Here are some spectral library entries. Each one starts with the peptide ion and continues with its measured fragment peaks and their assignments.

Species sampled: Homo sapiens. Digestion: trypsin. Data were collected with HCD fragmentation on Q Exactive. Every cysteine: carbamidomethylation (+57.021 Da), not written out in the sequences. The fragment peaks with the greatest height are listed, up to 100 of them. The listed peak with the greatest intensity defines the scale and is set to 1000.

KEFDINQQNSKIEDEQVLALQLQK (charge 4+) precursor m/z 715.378
101.0713 | 299 Imm-Q
102.0553 | 204 Imm-E
104.0531 | 183
110.0714 | 418
120.0807 | 370 Imm-F
129.1022 | 669 y(1)-H2O
130.0862 | 183 y(1)-NH3
136.0754 | 59
147.1127 | 377 y(1)
155.1175 | 59
157.1333 | 144
185.1280 | 153
185.1645 | 137
199.1070 | 123
227.1020 | 158
240.1338 | 114 b(2)-H2O
242.1494 | 150
245.0764 | 100
248.1602 | 117
253.0929 | 599
258.1450 | 191 b(2)
264.1338 | 147
275.1708 | 185 y(2)
282.1443 | 98
303.8730 | 120
313.1861 | 178 ALQ internal
324.1548 | 476
325.1861 | 120
343.1605 | 124 DIN internal
356.1700 | 131
378.1778 | 190
388.2540 | 201 y(3)
396.1870 | 205
400.1602 | 257
426.2344 | 415
426.2662 | 64
450.7538 | 183
456.2438 | 123
471.1976 | 155
496.1769 | 111
497.1823 | 202
499.2819 | 723 y(4)-NH3
499.7829 | 858
516.3129 | 174 y(4)
520.2389 | 153 b(4)
539.7760 | 152
572.2294 | 200
576.2435 | 141
586.2432 | 193
595.3546 | 159
600.2213 | 364
629.3971 | 550 y(5)
633.3229 | 315 b(5)
643.2643 | 191
651.3335 | 171
675.4076 | 95
687.2956 | 222
696.8739 | 87
697.2706 | 128
697.3701 | 268
698.2564 | 152
700.4337 | 1000 y(6)
719.3359 | 105
720.3336 | 141
723.3732 | 102 b(12)^2
732.3580 | 146
747.3642 | 125 b(6)
749.3812 | 805
787.8921 | 162 b(13)^2
794.4852 | 94
809.4494 | 689
813.5164 | 927 y(7)
836.8940 | 119 b(14)-NH3^2
845.4070 | 378 b(14)^2
870.4049 | 132
875.4218 | 154 b(7)
900.5025 | 584
900.9196 | 119 b(15)-H2O^2
901.5048 | 660
908.5175 | 372
909.9301 | 237 b(15)^2
912.5855 | 256 y(8)
918.4402 | 149
918.9382 | 191
927.4971 | 137
964.9483 | 98 b(16)-H2O^2
965.4458 | 227 b(16)-NH3^2
972.5054 | 110
973.9551 | 419 b(16)^2
997.5554 | 548
998.5566 | 731
1003.4775 | 143 b(8)
1013.5043 | 98
1023.4857 | 207 b(17)^2
1039.5547 | 122
1117.5204 | 103 b(9)
1128.5254 | 113
1144.5569 | 130
1145.5631 | 233
1199.6273 | 105
Conf.: 99%

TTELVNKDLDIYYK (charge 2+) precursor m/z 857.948
101.0711 | 238
102.0550 | 88 Imm-E
110.0714 | 281
120.0805 | 161
129.1022 | 788 y(1)-H2O
130.0862 | 406 y(1)-NH3
136.0755 | 1000 Imm-Y
147.1126 | 783 y(1)
157.1331 | 62
169.0965 | 151
175.1071 | 153 a(2)
175.1189 | 411
185.0918 | 359 b(2)-H2O
185.1284 | 54
185.1645 | 68 LV-CO internal
201.1232 | 137
203.1025 | 286 b(2)
213.1589 | 78 LV internal
235.1072 | 64
240.1337 | 69
243.1334 | 166 EL internal
244.0919 | 59
244.1641 | 74
260.1963 | 73
287.0977 | 81
288.2026 | 58
292.1288 | 58
298.1385 | 160
303.8681 | 85
303.8882 | 104
310.1757 | 885 y(2)
314.1342 | 674 b(3)-H2O
316.1495 | 123
332.1448 | 653 b(3)
344.1805 | 63 TEL internal
359.2641 | 80
369.1762 | 77
374.6962 | 71
401.2030 | 64
417.2342 | 53 a(4)
427.2171 | 236 b(4)-H2O
429.2325 | 53
444.2447 | 138
445.2274 | 446 b(4)
473.2390 | 430 y(3)
482.2686 | 183
544.2952 | 74 b(5)
565.2886 | 76 b(10)^2
581.2169 | 59
586.2752 | 64
586.3268 | 346 y(4)
598.2438 | 148
684.2928 | 64
692.3779 | 141 y(11)^2
699.3604 | 181
701.3441 | 175 y(5)
711.3242 | 75
748.3893 | 336 y(12)-NH3^2
756.8973 | 89 y(12)^2
762.3731 | 64
793.4082 | 72
798.4282 | 199 y(13)-H2O^2
814.4243 | 212 y(6)
821.9518 | 203
822.3811 | 70
839.4202 | 263
848.4481 | 70
848.9254 | 260
862.4240 | 191
875.4419 | 182
901.4540 | 152 b(8)
929.4625 | 429 y(7)
958.4377 | 56
988.5180 | 86
993.4922 | 66
1002.5743 | 76
1003.5748 | 88
1004.5672 | 132
1022.4450 | 139
1025.4708 | 56
1039.4758 | 56
1042.4866 | 257
1043.4767 | 57
1057.5510 | 235 y(8)
1059.5662 | 77
1117.6042 | 63
1118.5891 | 165
1129.5735 | 467 b(10)
1135.5204 | 63
1171.5957 | 734 y(9)
1231.6847 | 70
1232.7103 | 64
1233.5963 | 53
1242.6470 | 188 b(11)
1270.6685 | 456 y(10)
1303.5823 | 76
1383.7466 | 169 y(11)
1405.7072 | 86 b(12)
1530.7865 | 69
1539.7590 | 85
Conf.: 99%

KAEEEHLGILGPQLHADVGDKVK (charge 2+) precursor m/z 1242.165
124.5084 | 24
129.1021 | 93 y(1)-H2O
137.0151 | 28
137.0702 | 46
138.0150 | 386
138.0218 | 48
138.0345 | 41
138.0538 | 40
138.0707 | 294
228.1702 | 24 y(2)-H2O
303.8798 | 52
310.5287 | 39
310.5495 | 30
310.6086 | 129
374.2754 | 318 y(3)
400.2187 | 59 VGDK internal
438.2437 | 24
458.2231 | 51 b(4)
489.3023 | 49 y(4)
499.2862 | 50
546.3233 | 247 y(5)
569.2543 | 49 b(5)-H2O
587.2661 | 169 b(5)
632.3068 | 85
638.2772 | 24
645.3916 | 604 y(6)
696.3336 | 79 a(6)
706.3128 | 43 b(6)-H2O
724.3240 | 387 b(6)
760.4181 | 218 y(7)
809.4125 | 196 a(7)
819.3975 | 79 b(7)-H2O
831.4548 | 247 y(8)
837.4078 | 871 b(7)
866.4311 | 24 a(8)
894.4283 | 234 b(8)
919.9733 | 98 b(17)^2
949.0370 | 99 y(18)^2
955.5026 | 23
968.5153 | 265 y(9)
979.5167 | 131 a(9)
989.5018 | 62 b(9)-H2O
990.4694 | 65
998.0146 | 24 b(19)^2
1002.5282 | 45
1007.5126 | 769 b(9)
1013.5546 | 96 y(19)^2
1046.5157 | 34 b(20)-H2O^2
1055.5300 | 380 b(20)^2
1078.0754 | 99 y(20)^2
1081.5974 | 88 y(10)
1092.5959 | 70 a(10)
1102.5842 | 50 b(10)-H2O
1103.5482 | 43
1107.6033 | 560
1109.8685 | 90
1110.2019 | 68
1110.5649 | 69 b(21)-H2O^2
1118.5576 | 59
1119.5769 | 467 b(21)^2
1120.5968 | 822 b(10)
1133.5918 | 48 y(21)-H2O^2
1142.5977 | 144 y(21)^2
1151.0994 | 40
1155.1140 | 127
1160.1046 | 458 b(22)-H2O^2
1169.1118 | 597 b(22)^2
1177.6179 | 335 b(11)
1199.6176 | 25
1216.5952 | 68
1217.6102 | 93
1220.6481 | 23
1224.1469 | 47
1224.6554 | 78
1233.1581 | 1000 parent-H2O^2
1259.6180 | 24
1276.6304 | 455
1277.6317 | 530
1306.7091 | 370 y(12)
1345.7173 | 68 y(13)-H2O
1363.7311 | 864 y(13)
1401.7489 | 39
1402.7299 | 127 b(13)
1417.7181 | 128
1458.7939 | 46 y(14)-H2O
1476.8134 | 603 y(14)
1482.8033 | 41
1515.8204 | 214 b(14)
1589.9004 | 132 y(15)
1628.9056 | 45 y(16)-H2O
1646.9194 | 644 y(16)
1652.8766 | 201 b(15)
1653.8584 | 71
1723.9187 | 122 b(16)
1760.0071 | 242 y(17)
1838.9379 | 421 b(17)
1897.0685 | 160 y(18)
1938.0145 | 97 b(18)
2026.1066 | 37 y(19)
2110.0532 | 169 b(20)
Conf.: 99%

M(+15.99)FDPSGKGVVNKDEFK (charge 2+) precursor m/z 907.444
100.8245 | 31
100.8800 | 35
120.0809 | 39 Imm-F
129.1022 | 160 y(1)-H2O
130.0862 | 35 y(1)-NH3
147.1126 | 86 y(1)
175.1189 | 67
185.0920 | 43 PS internal
186.1234 | 35 GK internal
203.1178 | 61
214.1185 | 102 VN internal
231.1127 | 76 b(2)-CH4SO
233.0955 | 53
261.0902 | 97
267.1159 | 159 a(2)
276.1711 | 32 y(2)-H2O
288.2030 | 38
294.1809 | 245 y(2)
295.1108 | 324 b(2)
318.1086 | 32
328.1289 | 29
342.1476 | 53
346.1396 | 122 b(3)-CH4SO
360.1579 | 37 FDP internal
370.2079 | 177 PSGK internal
392.1257 | 41 b(3)-H2O
405.2133 | 103 y(3)-H2O
410.1375 | 452 b(3)
423.2225 | 105 y(3)
485.2341 | 36
487.2979 | 46
526.2997 | 47 PSGKGV internal
538.2502 | 141 y(4)
625.3657 | 70
629.8245 | 55
654.3504 | 48 y(12)^2
666.3447 | 65 y(5)
693.8704 | 91 y(13)-H2O^2
694.3710 | 94 y(13)-H2O^2 isotope
696.3368 | 31 b(13)^2
702.8760 | 1000 y(13)^2
739.4097 | 29
742.3736 | 31
744.3769 | 29
744.8745 | 64
760.3894 | 147 y(14)^2
779.3386 | 35 b(7)
780.3885 | 148 y(6)
802.3866 | 55
820.3915 | 33
832.3991 | 29
833.3994 | 30
834.4033 | 66
835.4765 | 96
843.4084 | 126
852.9119 | 48
853.4153 | 60
858.4334 | 29
861.9291 | 49
862.4313 | 66 y(7)-NH3
866.4366 | 75
866.9327 | 107
871.4327 | 40 b(9)-CH4SO
875.4423 | 697 parent-CH4SO^2
879.4550 | 156 y(7)
889.4403 | 46
898.4455 | 129
898.9387 | 165
935.4263 | 62 b(9)
962.4383 | 33
970.4968 | 38 b(10)-CH4SO
978.5270 | 40 y(8)
982.5294 | 74
1017.5367 | 30 y(9)-H2O
1026.4235 | 29
1034.4978 | 55 b(10)
1035.5453 | 346 y(9)
1090.5039 | 44
1111.5724 | 97
1153.4849 | 29
1154.4891 | 37
1163.6429 | 57 y(10)
1220.6635 | 103 y(11)
1240.5830 | 41
1258.6432 | 103
1276.6405 | 41 b(12)
1282.5592 | 39
1307.6931 | 58 y(12)
1319.6016 | 44
1383.6060 | 35
1386.7297 | 34 y(13)-H2O
1387.7350 | 50 y(13)-H2O isotope
1390.6505 | 32
1391.6599 | 63 b(13)
1404.7452 | 432 y(13)
1456.7075 | 37 b(14)-CH4SO
1519.7816 | 50 y(14)
1520.7439 | 53
1521.7198 | 35
1573.6768 | 56
Conf.: 99%